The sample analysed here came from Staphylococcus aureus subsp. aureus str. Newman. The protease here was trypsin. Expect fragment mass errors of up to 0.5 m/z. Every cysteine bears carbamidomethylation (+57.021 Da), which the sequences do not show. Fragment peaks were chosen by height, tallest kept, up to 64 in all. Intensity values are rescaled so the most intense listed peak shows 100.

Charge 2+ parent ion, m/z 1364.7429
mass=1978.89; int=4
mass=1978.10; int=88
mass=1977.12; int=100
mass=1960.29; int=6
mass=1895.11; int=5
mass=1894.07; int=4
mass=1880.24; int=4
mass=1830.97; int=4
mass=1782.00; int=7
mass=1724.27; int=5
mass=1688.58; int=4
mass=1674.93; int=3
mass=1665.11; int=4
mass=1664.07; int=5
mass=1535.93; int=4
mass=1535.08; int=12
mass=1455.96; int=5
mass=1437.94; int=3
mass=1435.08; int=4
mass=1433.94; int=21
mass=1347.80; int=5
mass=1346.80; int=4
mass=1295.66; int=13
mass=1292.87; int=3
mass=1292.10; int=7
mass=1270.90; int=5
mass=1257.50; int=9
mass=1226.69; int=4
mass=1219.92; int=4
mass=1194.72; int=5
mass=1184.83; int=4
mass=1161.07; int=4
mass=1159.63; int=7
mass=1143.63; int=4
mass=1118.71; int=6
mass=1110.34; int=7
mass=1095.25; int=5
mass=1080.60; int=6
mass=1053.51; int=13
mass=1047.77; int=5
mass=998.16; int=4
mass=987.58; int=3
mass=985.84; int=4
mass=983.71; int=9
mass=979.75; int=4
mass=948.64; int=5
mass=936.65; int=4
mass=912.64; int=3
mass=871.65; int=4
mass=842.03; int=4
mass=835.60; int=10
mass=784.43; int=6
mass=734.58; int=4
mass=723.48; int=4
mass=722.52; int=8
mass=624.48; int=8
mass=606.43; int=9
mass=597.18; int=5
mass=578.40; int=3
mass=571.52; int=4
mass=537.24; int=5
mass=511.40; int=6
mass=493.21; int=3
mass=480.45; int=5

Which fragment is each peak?
511.40 (b6), 606.43 (b7-H2O), 624.48 (b7), 722.52 (y6), 723.48 (y6 isotope), 734.58 (b8-H2O), 835.60 (y7), 936.65 (b10), 948.64 (y8), 1053.51 (y19++), 1118.71 (y10), 1194.72 (b12), 1257.50 (y23++), 1295.66 (b13), 1433.94 (y13), 1435.08 (y13 isotope), 1535.08 (y14), 1535.93 (y14 isotope), 1894.07 (b19), 1895.11 (b19 isotope), 1977.12 (y18), 1978.10 (y18 isotope)

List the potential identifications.
AGSPVVLKPSEETPFAAVILAEIFDK
Certainty: 0.99

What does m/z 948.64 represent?
m/z 948.64 is due to y8, that is, the last 8 residues (ILAEIFDK), charge 1+.